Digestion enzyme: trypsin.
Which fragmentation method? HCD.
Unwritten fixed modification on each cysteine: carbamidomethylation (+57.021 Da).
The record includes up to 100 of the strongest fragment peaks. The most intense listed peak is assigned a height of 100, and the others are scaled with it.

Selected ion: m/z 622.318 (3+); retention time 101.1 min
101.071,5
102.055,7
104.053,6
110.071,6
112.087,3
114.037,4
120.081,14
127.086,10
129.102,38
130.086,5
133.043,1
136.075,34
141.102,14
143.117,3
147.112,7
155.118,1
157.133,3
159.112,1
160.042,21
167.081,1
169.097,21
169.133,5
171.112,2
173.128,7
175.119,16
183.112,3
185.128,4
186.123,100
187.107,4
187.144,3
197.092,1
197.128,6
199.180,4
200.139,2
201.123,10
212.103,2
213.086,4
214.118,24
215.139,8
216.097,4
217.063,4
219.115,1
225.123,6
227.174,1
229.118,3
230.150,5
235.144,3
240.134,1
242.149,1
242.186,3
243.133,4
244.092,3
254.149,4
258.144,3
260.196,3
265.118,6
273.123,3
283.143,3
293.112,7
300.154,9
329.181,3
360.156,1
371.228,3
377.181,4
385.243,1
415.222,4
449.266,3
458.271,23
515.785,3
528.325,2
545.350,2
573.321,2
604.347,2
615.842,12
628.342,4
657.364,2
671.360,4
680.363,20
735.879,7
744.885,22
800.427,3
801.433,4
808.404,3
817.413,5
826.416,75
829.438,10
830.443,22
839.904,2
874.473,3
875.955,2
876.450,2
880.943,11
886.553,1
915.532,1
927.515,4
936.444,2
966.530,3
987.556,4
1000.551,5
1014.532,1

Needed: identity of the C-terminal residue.
R = arginine.

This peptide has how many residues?
Number of residues: 15.

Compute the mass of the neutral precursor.
The m/z less the proton mass (1.00728), all multiplied by 3, is 1863.932 Da.

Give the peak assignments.
175.119 (y1+) | 545.350 (y4+) | 915.532 (y7+) | 458.271 (y7++) | 515.785 (y8++) | 615.842 (y10++) | 680.363 (y11++) | 744.885 (y12++) | 826.416 (y13++) | 875.955 (y14++) | 214.118 (b2+) | 377.181 (b3+) | 528.325 (y4-NH3+) | 657.364 (y5-NH3+) | 449.266 (y7-H2O++) | 671.360 (y11-H2O++) | 735.879 (y12-H2O++) | 817.413 (y13-H2O++) | 197.092 (b2-NH3+) | 360.156 (b3-NH3+) | 186.123 (a2+) | 173.128 (internal SL-CO) | 183.112 (internal SL-H2O) | 187.144 (internal TL-CO) | 197.128 (internal TL-H2O) | 201.123 (internal SL) | 215.139 (internal TL) | 216.097 (internal DQ-CO) | 225.123 (internal LE-H2O) | 229.118 (internal LD) | 242.149 (internal QL) | 243.133 (internal LE) | 244.092 (internal DQ) | 265.118 (internal YE-CO) | 293.112 (internal YE) | 101.071 (imm. Q) | 102.055 (imm. E) | 112.087 (imm. R-NH3) | 136.075 (imm. Y) | 876.450 (y14++ 13C)

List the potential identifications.
1) NVYEESLDQLETLRR (firm)

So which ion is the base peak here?
What appears at m/z 186.123 is a2+, namely the first 2 residues (NV), charge 1+, minus CO.

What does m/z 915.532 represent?
mz=915.532; ion=y7+; description=the last 7 residues (QLETLRR), charge 1+

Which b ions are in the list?
b2 and b3.

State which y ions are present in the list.
y1, y4, y7, y8, y10, y11, y12, y13 and y14.